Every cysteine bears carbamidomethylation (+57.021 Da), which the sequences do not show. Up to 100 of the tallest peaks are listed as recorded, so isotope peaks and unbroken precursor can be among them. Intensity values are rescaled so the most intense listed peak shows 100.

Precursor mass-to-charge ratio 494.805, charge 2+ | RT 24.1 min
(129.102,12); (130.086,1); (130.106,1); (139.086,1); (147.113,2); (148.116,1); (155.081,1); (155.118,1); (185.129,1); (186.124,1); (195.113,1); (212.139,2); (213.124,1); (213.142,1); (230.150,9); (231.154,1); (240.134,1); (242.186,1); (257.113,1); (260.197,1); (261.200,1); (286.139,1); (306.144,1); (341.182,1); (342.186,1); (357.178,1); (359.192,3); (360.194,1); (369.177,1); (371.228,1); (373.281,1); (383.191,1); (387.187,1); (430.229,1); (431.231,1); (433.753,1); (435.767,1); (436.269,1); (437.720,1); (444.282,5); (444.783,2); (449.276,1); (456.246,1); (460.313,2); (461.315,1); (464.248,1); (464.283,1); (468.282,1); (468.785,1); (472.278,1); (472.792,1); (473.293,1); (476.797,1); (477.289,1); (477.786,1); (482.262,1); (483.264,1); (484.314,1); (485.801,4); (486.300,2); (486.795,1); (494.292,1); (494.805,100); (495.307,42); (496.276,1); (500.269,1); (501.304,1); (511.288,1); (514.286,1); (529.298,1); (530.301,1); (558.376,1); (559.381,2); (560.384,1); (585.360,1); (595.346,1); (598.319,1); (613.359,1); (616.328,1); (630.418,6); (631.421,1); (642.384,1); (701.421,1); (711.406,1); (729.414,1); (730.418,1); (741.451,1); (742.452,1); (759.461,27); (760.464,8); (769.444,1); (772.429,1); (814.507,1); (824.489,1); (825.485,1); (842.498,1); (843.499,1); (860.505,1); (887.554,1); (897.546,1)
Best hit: TKEAVSILK
Certainty: very strong, 99%
Modifications: none
Elemental formula: C44H81N11O14
Theoretical neutral mass: 987.5964 Da
Backbone bonds with an ion: 8 of 8
Measured neutral mass: 987.595 Da
Order not shown by the fragments: none
Labelled peaks: y1 at 147.113; y2 at 260.197; y3 at 373.281; y4 at 460.313; y5 at 559.381; y6 at 630.418; y7 at 759.461; y8 at 887.554; y8++ at 444.282; b2 at 230.150; b3 at 359.192; b4 at 430.229; b5 at 529.298; b6 at 616.328; b7 at 729.414; b8 at 842.498; y1-H2O at 129.102; y1-NH3 at 130.086; y2-H2O at 242.186; y7-H2O at 741.451; y7-H2O++ at 371.228; y8-NH3++ at 435.767; b2-H2O at 212.139; b2-NH3 at 213.124; b3-H2O at 341.182; b5-H2O at 511.288; b6-H2O at 598.319; b7-H2O at 711.406; b8-H2O at 824.489; a5 at 501.304; a7 at 701.421; a8 at 814.507; prec-H2O++ at 485.801; prec++ at 494.805; EAVS internal at 387.187; y1-H2O M+1 at 130.106; y1 M+1 at 148.116; b2-H2O M+1 at 213.142; b2 M+1 at 231.154; y2 M+1 at 261.200; b3-H2O M+1 at 342.186; b3 M+1 at 360.194; b4 M+1 at 431.231; y8-NH3++ M+1 at 436.269; y8++ M+1 at 444.783; y4 M+1 at 461.315; prec-H2O++ M+1 at 486.300; prec++ M+1 at 495.307; b5 M+1 at 530.301; y5 M+1 at 560.384; y6 M+1 at 631.421; b7 M+1 at 730.418; y7-H2O M+1 at 742.452; y7 M+1 at 760.464; b8-H2O M+1 at 825.485; b8 M+1 at 843.499

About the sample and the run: Fragmentation method: HCD. These are synthetic peptides, not a digest.